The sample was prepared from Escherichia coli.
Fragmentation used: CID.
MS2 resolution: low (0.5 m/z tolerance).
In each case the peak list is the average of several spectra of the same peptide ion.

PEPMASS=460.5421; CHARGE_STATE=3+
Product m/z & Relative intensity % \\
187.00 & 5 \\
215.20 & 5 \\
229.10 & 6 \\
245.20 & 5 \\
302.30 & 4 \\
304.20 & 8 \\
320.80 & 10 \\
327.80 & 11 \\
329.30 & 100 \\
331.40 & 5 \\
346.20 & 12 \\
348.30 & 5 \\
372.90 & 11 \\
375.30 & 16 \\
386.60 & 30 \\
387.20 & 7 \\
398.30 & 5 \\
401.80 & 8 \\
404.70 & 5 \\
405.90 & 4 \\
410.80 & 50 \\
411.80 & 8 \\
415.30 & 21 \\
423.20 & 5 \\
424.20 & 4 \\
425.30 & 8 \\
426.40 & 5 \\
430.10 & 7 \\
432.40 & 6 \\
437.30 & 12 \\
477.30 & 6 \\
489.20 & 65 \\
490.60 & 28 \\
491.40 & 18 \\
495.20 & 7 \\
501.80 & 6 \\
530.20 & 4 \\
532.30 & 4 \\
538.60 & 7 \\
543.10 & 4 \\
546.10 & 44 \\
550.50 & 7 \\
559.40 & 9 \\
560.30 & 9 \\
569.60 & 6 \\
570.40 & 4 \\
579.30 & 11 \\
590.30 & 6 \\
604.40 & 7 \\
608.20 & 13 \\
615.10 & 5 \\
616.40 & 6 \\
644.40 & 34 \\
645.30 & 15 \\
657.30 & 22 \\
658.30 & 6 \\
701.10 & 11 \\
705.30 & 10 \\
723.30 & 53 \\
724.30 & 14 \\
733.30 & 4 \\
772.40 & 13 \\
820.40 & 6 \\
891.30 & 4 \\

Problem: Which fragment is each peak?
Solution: 304.20 (y2) | 375.30 (y3) | 489.20 (y4) | 560.30 (y5) | 657.30 (y6) | 329.30 (y6^2) | 772.40 (y7) | 386.60 (y7^2) | 559.40 (y10^2) | 495.20 (b4) | 608.20 (b5) | 723.30 (b6) | 820.40 (b7) | 410.80 (b7^2) | 891.30 (b8) | 346.20 (b3-18) | 590.30 (b5-18) | 705.30 (b6-18) | 401.80 (b7-18^2) | 437.30 (b8-18^2) | 658.30 (y6 isotope) | 724.30 (b6 isotope)

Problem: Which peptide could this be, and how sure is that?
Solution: MMTMLDPANAER 99%

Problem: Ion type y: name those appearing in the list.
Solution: y2, y3, y4, y5, y6, y7 and y10.